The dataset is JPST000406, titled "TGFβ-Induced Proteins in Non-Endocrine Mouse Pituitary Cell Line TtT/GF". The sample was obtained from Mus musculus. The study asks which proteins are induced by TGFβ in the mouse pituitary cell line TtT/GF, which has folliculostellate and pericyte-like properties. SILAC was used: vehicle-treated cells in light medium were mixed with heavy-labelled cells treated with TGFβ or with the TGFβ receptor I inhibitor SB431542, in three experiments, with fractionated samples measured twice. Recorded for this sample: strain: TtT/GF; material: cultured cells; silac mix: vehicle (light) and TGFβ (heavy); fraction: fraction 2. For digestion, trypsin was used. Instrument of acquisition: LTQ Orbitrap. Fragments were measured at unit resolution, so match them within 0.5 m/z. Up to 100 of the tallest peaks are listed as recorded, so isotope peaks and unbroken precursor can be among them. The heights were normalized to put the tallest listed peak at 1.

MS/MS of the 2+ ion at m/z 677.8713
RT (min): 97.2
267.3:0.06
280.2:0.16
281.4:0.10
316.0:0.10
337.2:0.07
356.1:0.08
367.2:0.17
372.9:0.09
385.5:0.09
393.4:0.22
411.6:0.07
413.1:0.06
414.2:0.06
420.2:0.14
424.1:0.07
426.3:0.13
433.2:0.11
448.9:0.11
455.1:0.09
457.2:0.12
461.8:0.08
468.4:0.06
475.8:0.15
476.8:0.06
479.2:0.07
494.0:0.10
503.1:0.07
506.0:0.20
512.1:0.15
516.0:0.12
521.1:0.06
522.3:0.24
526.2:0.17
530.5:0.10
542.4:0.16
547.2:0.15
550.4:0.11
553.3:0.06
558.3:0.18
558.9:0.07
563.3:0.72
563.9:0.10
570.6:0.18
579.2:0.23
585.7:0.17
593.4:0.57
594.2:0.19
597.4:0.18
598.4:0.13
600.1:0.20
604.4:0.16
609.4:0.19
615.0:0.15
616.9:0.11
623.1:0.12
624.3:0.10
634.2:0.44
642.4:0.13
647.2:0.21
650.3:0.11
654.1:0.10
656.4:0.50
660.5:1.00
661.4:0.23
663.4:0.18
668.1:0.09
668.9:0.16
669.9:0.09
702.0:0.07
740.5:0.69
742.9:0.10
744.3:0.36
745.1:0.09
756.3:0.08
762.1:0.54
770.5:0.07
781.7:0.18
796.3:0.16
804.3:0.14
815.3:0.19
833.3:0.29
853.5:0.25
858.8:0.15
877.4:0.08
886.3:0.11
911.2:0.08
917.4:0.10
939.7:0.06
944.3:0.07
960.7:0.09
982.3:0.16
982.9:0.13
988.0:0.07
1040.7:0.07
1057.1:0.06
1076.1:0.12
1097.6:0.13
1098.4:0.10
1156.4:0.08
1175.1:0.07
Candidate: ASVDELFAEIVR(+6.02)
Match probability: 0.99
Chemical formula: C54[13C]6H97N15O20; Theoretical neutral mass: 1353.7236 Da; Share of listed intensity explained: 24%; Bond coverage: 8 of 11; Source protein: Ras-related protein Rap-2b (Rap2b, P61226); Precursor neutral mass: 1353.728 Da; Residues the ladder does not order: S2-V3, D4-E5, V11-R12
Marked peaks:
280.2,y2 +VR(+6.02)
393.4,y3 +I
522.3,y4 +E
593.4,y5 +A
740.5,y6 +F
853.5,y7 +L
1097.6,y9 +DE
642.4,y11²⁺ +SV
833.3,b8
356.1,b4-NH3
744.3,b7-H2O
815.3,b8-H2O
944.3,b9-H2O
668.9,p-H2O²⁺
594.2,y5 isotope
1098.4,y9 isotope